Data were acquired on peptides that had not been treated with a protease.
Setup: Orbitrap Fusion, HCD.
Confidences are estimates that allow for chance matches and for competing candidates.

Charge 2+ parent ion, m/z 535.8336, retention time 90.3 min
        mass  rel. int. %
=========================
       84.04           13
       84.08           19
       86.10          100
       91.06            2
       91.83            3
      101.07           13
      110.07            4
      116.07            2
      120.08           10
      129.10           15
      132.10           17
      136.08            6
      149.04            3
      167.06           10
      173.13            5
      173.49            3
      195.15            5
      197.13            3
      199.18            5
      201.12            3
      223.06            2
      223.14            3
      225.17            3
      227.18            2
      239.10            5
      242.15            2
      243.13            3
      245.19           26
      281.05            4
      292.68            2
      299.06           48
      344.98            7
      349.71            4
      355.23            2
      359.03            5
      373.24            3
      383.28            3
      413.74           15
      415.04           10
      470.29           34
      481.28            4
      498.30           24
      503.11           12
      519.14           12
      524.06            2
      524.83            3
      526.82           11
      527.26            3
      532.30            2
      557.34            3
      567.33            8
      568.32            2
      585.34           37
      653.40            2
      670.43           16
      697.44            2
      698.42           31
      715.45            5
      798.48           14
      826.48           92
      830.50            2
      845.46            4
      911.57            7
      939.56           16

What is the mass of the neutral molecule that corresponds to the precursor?
1069.653 Da, calculated as (m/z − 1.00728) × 2.

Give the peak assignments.
y1+ +L at 132.10; y2+ +L at 245.19; y3+ +Q at 373.24; b3+ +RLL at 383.28; b4+ +D at 498.30; b5+ +S at 585.34; b6+ +I at 698.42; b6++ at 349.71; b7+ +Q at 826.48; b7++ at 413.74; b8+ +L at 939.56; b8++ at 470.29; y2-H2O+ at 227.18; y3-H2O+ at 355.23; b4-NH3+ at 481.28; b5-H2O+ at 567.33; a5+ at 557.34; a6+ at 670.43; a7+ at 798.48; a8+ at 911.57; parent-H2O++ at 526.82; int SI-CO at 173.13; int SI at 201.12; int IQ at 242.15; imm Q-NH3 at 84.04; imm L/I at 86.10; imm Q at 101.07

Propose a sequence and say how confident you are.
RLLDSIQLL (confidence 95%)

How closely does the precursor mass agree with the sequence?
Calc. m/z 535.8320, error +2.9 ppm.

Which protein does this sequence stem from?
Zinc finger protein ZFPM2 (ZFPM2, Q8WW38), residues 222 to 230.

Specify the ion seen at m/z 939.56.
m/z 939.56 corresponds to b8+, i.e. the first 8 residues (RLLDSIQL), charge 1+.

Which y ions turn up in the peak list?
y1, y2 and y3.